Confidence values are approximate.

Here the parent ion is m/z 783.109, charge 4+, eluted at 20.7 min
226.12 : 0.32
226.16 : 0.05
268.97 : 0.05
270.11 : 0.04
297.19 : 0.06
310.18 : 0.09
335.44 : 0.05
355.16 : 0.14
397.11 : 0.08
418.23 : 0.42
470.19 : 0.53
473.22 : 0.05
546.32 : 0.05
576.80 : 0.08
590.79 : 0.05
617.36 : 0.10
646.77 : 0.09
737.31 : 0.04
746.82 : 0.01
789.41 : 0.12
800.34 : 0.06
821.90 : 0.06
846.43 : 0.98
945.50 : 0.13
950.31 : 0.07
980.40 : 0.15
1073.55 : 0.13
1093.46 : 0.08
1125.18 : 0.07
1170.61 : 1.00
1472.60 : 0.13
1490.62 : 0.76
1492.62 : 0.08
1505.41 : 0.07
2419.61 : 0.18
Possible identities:
#1 KPDSENEKSDSDSAPQEDPGAVGGDAKPSSK (90%)
Formula: C126H201N37O56; Matched intensity: 84%; Bonds covered: 11 of 30; Order taken from the database: K1-P2, D3-E7, K8-A14, P15-D18, G20-A21, G24-D25, P28-K31
Identified fragments:
mz,ion
226.12,int PQ
226.16,b2+
297.19,int AKP
355.16,int PQE
418.23,y4+
470.19,int PQED
546.32,y5+
576.80,y13-H2O++
617.36,y6+
737.31,b14-NH3++
789.41,y8+
800.34,b7+
846.43,y9+
945.50,y10+
980.40,b18++
1073.55,y12+
1170.61,y13+
1472.60,b14-H2O+
1490.62,b14+
1492.62,y30-NH3++

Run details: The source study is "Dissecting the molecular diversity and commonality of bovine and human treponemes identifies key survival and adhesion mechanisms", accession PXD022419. Experimental condition: organism: Treponema phagedenis; material: cell pellet. Proteolytic enzyme: trypsin. Acquisition instrument: Q Exactive.